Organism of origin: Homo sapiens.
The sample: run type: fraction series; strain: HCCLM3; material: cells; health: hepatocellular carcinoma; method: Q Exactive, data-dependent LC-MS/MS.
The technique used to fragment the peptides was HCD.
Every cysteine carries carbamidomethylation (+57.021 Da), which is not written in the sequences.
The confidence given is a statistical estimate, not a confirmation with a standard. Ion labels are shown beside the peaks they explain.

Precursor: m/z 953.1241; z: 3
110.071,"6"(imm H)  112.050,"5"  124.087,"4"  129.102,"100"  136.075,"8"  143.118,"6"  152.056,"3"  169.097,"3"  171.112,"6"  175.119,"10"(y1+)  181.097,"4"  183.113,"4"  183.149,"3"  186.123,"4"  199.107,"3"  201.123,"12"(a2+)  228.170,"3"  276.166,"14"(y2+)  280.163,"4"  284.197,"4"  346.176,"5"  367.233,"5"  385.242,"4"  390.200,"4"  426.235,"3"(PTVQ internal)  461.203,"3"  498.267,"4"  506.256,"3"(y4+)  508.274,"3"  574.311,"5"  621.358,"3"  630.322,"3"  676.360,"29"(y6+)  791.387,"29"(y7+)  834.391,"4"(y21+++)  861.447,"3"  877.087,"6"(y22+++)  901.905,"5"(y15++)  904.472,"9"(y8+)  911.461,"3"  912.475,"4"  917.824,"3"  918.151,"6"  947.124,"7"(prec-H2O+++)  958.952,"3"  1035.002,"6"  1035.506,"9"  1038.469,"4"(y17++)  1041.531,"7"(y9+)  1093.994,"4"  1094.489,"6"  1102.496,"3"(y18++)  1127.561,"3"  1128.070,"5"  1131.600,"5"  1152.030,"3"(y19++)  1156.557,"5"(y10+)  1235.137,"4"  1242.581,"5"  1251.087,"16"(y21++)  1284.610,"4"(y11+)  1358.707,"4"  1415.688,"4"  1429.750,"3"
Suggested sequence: EVKPTVQCICMNLQDHLN[Deamidated]GLTETR, near certain, 99%
Mods: deamidation on N18; Elemental formula: C118H197N35O41S3; Calculated monoisotopic mass: 2856.3568 Da; Mass error: -2.2 ppm; Share of listed intensity explained: 39%; Protein match: Fructose-2,6-bisphosphatase TIGAR (TIGAR, Q9NQ88); Stretches of unproven order: E1-V2, P4-T5, C8-I9, C10-L13, G19-L20, T21-E22